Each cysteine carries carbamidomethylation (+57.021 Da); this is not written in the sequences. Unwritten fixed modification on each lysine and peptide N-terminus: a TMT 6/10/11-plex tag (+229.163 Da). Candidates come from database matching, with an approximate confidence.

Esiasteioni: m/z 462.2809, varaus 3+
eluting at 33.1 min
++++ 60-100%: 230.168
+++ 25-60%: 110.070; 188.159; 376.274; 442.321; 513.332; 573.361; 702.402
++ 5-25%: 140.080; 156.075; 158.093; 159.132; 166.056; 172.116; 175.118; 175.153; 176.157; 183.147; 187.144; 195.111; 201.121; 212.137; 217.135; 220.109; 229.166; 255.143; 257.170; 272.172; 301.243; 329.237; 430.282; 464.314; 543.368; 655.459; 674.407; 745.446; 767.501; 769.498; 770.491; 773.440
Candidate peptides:
- VLMEAVHK 99%
Mods: only the fixed ones
Monoisotopic mass: 1383.8314 Da
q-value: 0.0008
Protein match: Ribosomal protein L19 (HaLaN_19390, A0A699ZHC1)
Protein positions: 137-144
Precursor neutral mass: 1383.821 Da
Annotated peaks:
m/z 376.274: y1
m/z 513.332: y2
m/z 257.170: y2²⁺
m/z 329.237: b1
m/z 442.321: b2
m/z 573.361: b3
m/z 702.402: b4
m/z 773.440: b5
m/z 301.243: a1
m/z 674.407: a4
m/z 745.446: a5
m/z 110.070: immonium H
m/z 230.168: whole tag

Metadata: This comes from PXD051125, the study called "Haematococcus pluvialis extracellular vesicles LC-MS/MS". Sample details: organism: Haematococcus pluvialis; material: extracellular vesicles from culture medium; treatment: high light (350 µmol/m2/s) and sodium acetate (45 mM) stress; extract: exosome protein extraction kit, tryptic peptides; method: TMT labelling, HPLC fractionation, LC-MS/MS. Peptides were generated by digestion with trypsin.